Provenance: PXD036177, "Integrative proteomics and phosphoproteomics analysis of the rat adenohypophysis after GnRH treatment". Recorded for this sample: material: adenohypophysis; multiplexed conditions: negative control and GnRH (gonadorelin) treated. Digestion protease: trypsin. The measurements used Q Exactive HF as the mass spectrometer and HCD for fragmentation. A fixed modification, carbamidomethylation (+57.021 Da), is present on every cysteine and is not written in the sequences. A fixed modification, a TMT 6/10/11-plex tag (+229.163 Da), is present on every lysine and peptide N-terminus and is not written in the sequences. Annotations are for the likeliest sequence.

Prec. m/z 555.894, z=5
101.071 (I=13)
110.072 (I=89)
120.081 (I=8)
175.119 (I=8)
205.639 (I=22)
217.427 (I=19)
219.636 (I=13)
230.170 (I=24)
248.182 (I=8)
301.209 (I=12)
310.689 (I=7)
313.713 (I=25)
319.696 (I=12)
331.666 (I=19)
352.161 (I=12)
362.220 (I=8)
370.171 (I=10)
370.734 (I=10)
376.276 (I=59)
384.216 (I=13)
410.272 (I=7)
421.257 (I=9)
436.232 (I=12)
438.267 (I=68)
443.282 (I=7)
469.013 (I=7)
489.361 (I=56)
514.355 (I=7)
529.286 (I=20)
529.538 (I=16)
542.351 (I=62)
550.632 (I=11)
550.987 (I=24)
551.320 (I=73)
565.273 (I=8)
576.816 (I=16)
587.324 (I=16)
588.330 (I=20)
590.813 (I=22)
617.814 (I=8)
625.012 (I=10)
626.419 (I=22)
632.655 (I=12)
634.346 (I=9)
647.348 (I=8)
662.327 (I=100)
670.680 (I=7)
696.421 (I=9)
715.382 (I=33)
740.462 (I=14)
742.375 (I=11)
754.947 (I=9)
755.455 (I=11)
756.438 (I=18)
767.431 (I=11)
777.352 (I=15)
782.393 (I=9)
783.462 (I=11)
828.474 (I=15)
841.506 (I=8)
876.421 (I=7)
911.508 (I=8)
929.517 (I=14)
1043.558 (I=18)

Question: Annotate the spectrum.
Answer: y1 (175.119), y3 (436.232), y4 (565.273), y5 (662.327), y5^2 (331.666), y6 (777.352), y7 (876.421), y13^3 (632.655), y16^3 (742.375), b1 (301.209), b2 (438.267), b2^2 (219.636), b4^2 (319.696), b5 (767.431), b5^2 (384.216), b10^3 (550.632), b11^3 (588.330), b4-H2O^2 (310.689), a2 (410.272), HVD internal (352.161), immonium H (110.072), immonium F (120.081), intact tag (230.170)

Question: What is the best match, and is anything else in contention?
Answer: AHLSELHCDKLHVDPENFR (confidence 0.99)